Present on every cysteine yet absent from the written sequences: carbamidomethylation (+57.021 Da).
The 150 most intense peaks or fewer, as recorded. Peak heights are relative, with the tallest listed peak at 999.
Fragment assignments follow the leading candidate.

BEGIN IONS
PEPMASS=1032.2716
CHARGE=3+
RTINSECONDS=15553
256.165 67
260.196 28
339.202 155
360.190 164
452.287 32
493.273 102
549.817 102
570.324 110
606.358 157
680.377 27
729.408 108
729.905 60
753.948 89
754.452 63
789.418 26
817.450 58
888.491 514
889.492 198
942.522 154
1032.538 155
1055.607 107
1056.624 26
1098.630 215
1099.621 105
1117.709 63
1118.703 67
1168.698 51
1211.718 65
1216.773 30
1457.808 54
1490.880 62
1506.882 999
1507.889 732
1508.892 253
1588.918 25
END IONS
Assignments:
| m/z | ion |
|---|---|
| 260.196 | y2 |
| 942.522 | y8 |
| 1055.607 | y9 |
| 1168.698 | y10 |
| 1506.882 | y13 |
| 753.948 | y13^2 |
| 817.450 | b8 |
| 888.491 | b9 |
| 493.273 | b10^2 |
| 1098.630 | b11 |
| 549.817 | b11^2 |
| 1211.718 | b12 |
| 606.358 | b12^2 |
| 1588.918 | b15 |
| 1457.808 | b14-H2O |
| 729.408 | b14-H2O^2 |
| 256.165 | int. ALA |
| 339.202 | int. PLQ |
| 452.287 | int. IPLQ |
| 729.905 | b14-H2O^2 M+1 |
| 754.452 | y13^2 M+1 |
| 889.492 | b9 M+1 |
| 1507.889 | y13 M+1 |
| 1508.892 | y13 M+2 |
Call: VPHIADALAPILYTIPLQLLSYYVAVLK
Conf.: 0.90
PTMs: none
Elemental formula: C151H240N32O37
Calculated monoisotopic mass: 3093.7882 Da
Mass error: +1.5 ppm
Bond coverage: 10 of 27
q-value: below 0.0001
Source protein: Glutamine--fructose-6-phosphate aminotransferase [isomerizing] (glmS, Q88BX8)
Measured neutral mass: 3093.793 Da
Order not shown by the fragments: V1-L8, Y13-I15, P16-Q18, S21-V26, L27-K28

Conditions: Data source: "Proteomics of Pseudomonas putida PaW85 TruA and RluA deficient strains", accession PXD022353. Sample source (organism): Pseudomonas putida KT2440. Sample details: strain: PaW85 (KT2440 isogenic); material: whole cells; genotype: rluA deletion; medium: M9 glucose + casamino acids; time: mid-log phase. Digestion of the proteins employed trypsin. What were the spectra measured on? LTQ Orbitrap XL.